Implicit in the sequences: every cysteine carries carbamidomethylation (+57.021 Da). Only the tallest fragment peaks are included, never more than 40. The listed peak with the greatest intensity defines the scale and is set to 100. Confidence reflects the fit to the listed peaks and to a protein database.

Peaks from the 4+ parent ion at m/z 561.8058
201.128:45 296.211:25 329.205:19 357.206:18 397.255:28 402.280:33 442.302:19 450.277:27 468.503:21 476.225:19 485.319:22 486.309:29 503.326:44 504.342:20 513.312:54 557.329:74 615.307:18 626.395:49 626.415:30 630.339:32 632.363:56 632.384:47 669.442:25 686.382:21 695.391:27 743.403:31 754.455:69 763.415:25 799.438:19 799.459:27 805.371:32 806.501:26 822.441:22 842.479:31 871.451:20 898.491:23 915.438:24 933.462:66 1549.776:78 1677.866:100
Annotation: [(402.280, "y3"), (503.326, "y4"), (632.363, "y5"), (933.462, "y8"), (1549.776, "y13"), (1677.866, "y14"), (871.451, "b15 2+"), (485.319, "y4-H2O"), (486.309, "y4-NH3"), (743.403, "y6-H2O"), (915.438, "y8-H2O"), (695.391, "int(PIKPMQ)")]
Match: DLKPIKPMQFLGDEETVRK
Est. probability: 0.90
PTMs: none
Molecular formula: C100H166N26O30S
Monoisotopic mass: 2243.1984 Da
Backbone bonds with an ion: 6 of 18
Order not shown by the fragments: D1-I5, P7-L11, G12-E14, V17-K19

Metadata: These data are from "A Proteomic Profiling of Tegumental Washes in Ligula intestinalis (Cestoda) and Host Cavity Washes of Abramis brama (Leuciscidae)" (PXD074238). The sample: extract: PBS wash with protease inhibitors. The protease here was trypsin. The measurements were made on timsTOF Pro.